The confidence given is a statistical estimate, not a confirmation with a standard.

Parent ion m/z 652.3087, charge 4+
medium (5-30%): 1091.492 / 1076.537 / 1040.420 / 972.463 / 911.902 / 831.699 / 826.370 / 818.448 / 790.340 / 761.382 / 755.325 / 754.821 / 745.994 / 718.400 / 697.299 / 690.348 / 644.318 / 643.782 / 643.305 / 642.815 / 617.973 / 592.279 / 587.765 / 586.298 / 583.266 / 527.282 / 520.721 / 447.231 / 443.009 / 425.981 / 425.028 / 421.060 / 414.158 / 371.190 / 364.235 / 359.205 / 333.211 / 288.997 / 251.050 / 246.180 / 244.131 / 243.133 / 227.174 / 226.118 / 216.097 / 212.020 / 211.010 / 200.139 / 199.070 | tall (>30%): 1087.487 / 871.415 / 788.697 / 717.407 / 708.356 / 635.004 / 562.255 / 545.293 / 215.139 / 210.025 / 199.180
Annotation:
a2: 215.139
b2: 243.133
y4: 447.231
y5: 562.255
b5-NH3: 583.266
y6: 690.348
y12²⁺: 697.299
y20³⁺: 745.994
y13²⁺: 754.821
y7: 761.382
y21³⁺: 788.697
y14²⁺: 790.340
y22³⁺: 831.699
y16²⁺: 911.902
Top candidate: LEKDNAIDKADTC(cam)ENQAKDANSR [99%]
Theoretical neutral mass: 2605.2038 Da
Mass error: +0.7 ppm
Share of listed intensity explained: 24%
Organism: Drosophila melanogaster
Measured neutral mass: 2605.206 Da

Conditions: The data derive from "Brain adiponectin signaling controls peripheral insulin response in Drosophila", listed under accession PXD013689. The specimen is from Drosophila melanogaster. Sample details: material: whole larvae lysate; extract: anti-Myc immunoprecipitation. Digestion protease: trypsin. Acquisition was done on Q Exactive.